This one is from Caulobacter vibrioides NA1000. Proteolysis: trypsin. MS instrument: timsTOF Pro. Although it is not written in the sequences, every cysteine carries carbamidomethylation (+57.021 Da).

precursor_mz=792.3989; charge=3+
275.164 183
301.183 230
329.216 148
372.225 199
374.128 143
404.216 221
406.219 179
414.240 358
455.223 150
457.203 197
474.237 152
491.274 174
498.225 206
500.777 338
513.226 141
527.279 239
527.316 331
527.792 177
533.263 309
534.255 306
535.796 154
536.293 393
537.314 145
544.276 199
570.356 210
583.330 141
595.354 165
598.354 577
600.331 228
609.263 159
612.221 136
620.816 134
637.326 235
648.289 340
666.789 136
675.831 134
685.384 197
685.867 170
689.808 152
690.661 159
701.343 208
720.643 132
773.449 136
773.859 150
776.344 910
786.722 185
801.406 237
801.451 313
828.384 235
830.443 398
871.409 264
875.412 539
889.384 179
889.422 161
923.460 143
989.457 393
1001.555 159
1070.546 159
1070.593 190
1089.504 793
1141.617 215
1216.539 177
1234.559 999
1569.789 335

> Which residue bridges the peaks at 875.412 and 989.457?
That is a gap of 114.045, so it matches asparagine (N) (residue mass 114.043).

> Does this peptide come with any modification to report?
No modification to report.

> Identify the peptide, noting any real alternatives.
VVASGALSGSLGAAGSTNVQDEEQK - confident, 98%

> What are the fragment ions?
404.216 → y3
414.240 → b5
457.203 → int(NVQD)
533.263 → y4
598.354 → b7
609.263 → y11-17(2+)
648.289 → y5
685.384 → b8
773.859 → y15(2+)
776.344 → y6
786.722 → precursor-17(3+)
875.412 → y7
889.422 → y18(2+)
989.457 → y8
1070.593 → b13
1141.617 → b14
1216.539 → y11-18
1234.559 → y11

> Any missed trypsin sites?
No missed cleavages.

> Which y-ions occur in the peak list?
y3, y4, y5, y6, y7, y8, y11, y15 and y18.

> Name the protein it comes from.
Fructose-1,6-bisphosphatase class 1 (fbp, Q9A8G9), residues 48 to 72.

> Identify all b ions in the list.
b5, b7, b8, b13 and b14.